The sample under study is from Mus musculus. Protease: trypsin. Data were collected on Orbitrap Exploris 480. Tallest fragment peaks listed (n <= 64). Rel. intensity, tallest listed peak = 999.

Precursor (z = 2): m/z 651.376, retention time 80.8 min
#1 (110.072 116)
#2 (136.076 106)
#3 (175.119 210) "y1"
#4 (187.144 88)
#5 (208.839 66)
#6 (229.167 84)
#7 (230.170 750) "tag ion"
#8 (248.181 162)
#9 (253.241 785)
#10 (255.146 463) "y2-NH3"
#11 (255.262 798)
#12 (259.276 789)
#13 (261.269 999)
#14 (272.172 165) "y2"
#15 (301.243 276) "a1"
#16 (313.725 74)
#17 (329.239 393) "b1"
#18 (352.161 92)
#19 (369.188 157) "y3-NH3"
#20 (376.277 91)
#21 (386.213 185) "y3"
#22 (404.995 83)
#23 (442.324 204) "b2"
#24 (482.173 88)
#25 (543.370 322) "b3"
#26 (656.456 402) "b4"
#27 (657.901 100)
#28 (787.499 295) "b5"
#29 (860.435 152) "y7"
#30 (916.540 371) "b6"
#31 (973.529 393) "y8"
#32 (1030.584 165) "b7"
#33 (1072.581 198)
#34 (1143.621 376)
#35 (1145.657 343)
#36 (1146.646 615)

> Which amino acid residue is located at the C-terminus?
Arginine (R)

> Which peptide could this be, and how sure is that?
[TMT6plex]-VITIMQ[Deamidated]NPR [very strong]

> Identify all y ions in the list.
y1, y2, y3, y7 and y8.

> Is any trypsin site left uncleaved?
No site was missed.